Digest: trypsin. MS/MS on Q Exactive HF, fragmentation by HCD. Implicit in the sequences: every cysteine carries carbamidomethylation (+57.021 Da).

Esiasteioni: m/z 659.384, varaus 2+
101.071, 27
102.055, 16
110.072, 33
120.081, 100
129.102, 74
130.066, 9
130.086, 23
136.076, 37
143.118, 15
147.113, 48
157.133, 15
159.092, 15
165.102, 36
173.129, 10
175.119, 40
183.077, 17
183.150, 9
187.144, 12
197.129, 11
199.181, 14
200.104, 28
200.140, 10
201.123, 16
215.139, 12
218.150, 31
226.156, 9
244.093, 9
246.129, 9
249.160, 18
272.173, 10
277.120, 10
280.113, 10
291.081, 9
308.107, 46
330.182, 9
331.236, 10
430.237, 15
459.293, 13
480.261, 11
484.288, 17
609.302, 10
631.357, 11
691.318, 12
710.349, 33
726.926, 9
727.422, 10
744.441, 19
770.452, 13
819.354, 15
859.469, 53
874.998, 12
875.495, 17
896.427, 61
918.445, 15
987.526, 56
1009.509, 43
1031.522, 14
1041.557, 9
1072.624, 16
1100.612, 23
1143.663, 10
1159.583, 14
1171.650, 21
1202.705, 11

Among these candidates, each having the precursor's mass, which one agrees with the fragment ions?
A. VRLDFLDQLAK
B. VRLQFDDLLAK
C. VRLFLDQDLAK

Best fit: A

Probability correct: 0.99
Peak labels:
  101.071 imm(Q)
  120.081 imm(F)
  129.102 y1-H2O
  130.086 y1-NH3
  147.113 y1
  200.140 y2-H2O
  201.123 y2-NH3
  218.150 y2
  331.236 y3
  430.237 b7++
  459.293 y4
  484.288 b4
  631.357 b5
  727.422 b6-NH3
  744.441 b6
  859.469 b7
  987.526 b8
  1100.612 b9
  1171.650 b10